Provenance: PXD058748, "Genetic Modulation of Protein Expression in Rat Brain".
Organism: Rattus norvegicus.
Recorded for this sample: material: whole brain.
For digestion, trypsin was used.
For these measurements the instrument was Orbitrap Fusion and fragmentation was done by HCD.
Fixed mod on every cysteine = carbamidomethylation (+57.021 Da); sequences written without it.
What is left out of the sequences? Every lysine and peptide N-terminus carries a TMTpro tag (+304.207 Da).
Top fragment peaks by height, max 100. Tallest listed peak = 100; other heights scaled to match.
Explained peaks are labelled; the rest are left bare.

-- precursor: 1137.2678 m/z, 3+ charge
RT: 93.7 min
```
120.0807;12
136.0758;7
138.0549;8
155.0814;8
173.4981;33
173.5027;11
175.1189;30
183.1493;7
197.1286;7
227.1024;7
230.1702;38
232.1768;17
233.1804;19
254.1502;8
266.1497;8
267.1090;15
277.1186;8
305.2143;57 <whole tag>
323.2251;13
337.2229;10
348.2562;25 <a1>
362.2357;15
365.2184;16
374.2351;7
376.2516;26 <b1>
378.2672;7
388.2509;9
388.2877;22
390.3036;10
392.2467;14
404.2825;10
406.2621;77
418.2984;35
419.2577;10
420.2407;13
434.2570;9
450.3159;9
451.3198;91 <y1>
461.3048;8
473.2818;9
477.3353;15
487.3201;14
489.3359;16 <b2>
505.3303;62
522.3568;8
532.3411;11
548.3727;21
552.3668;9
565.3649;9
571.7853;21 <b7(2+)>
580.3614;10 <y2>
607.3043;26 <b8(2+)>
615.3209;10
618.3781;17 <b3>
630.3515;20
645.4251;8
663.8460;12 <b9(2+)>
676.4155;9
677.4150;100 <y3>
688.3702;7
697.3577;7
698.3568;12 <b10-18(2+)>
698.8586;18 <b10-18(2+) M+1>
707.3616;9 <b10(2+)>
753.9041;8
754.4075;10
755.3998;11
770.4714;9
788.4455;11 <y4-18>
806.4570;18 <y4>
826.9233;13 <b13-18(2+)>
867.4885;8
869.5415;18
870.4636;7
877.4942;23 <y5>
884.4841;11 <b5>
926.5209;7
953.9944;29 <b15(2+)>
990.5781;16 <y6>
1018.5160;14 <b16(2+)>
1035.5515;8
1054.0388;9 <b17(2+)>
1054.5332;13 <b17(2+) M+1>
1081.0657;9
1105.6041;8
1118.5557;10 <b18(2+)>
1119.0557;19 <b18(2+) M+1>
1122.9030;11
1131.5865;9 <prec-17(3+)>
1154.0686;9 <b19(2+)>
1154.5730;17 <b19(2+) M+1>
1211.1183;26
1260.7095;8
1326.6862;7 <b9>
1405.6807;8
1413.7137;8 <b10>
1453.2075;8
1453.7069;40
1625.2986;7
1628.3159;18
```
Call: ALEHEEEALSLGSVHEAEALLAEPEK, secure
Chemical formula: C137[13C]14H243N33[15N]4O51
Calculated monoisotopic mass: 3408.7910 Da
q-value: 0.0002
Source protein: GPI-anchor transamidase component PIGS (Pigs, Q5XI31)
Precursor neutral mass: 3408.782 Da
Residues whose order the peaks leave open: H4-E5, L11-H15